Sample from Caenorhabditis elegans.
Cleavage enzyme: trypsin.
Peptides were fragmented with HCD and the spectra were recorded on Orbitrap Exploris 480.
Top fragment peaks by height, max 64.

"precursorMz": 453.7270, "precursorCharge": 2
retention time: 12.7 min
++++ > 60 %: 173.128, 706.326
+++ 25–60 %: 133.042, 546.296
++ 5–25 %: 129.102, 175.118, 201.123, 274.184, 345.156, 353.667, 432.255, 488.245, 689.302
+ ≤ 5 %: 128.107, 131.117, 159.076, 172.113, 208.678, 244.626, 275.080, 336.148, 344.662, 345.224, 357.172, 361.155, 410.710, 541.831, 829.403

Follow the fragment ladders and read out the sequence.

In neutral form, the 2+ precursor at m/z 453.7270 has a mass of 905.439 Da.

For the y series, read from the C-terminus and start from water plus a proton (19.018):
y1 175.118: +156.100 = R
y2 274.184: +99.066 = V
y3 345.224: +71.040 = A
y4 432.255: +87.031 = S
y5 546.296: +114.041 = N
y6 706.326: +160.030 = C(+57.02)
Remaining mass between the last y ion and MH+: 200.12 = a gap that could be L/I + S, or T + V

b ions in order from the N-terminus, measured from a proton (1.007):
b2 201.123: +200.116 = a gap that could be L/I + S, or T + V
b3 361.155: +160.032 = C(+57.02)

These steps get as far as {200.116}C(+57.02)NSAVR, leaving the gaps open.

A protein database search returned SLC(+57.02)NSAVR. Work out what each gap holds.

200.116: SL, 200.116 by calculation
Total: 905.439 Da calculated, 905.439 Da from the precursor.

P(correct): 99%
Peaks accounted for: {"133.042": "immonium C(cam)", "159.076": "SA internal", "173.128": "a2", "175.118": "y1", "201.123": "b2", "274.184": "y2", "275.080": "C(+57.02)N internal", "344.662": "y6-H2O^2+", "345.156": "y6-NH3^2+", "345.224": "y3", "353.667": "y6^2+", "361.155": "b3", "432.255": "y4", "546.296": "y5", "689.302": "y6-NH3", "706.326": "y6"}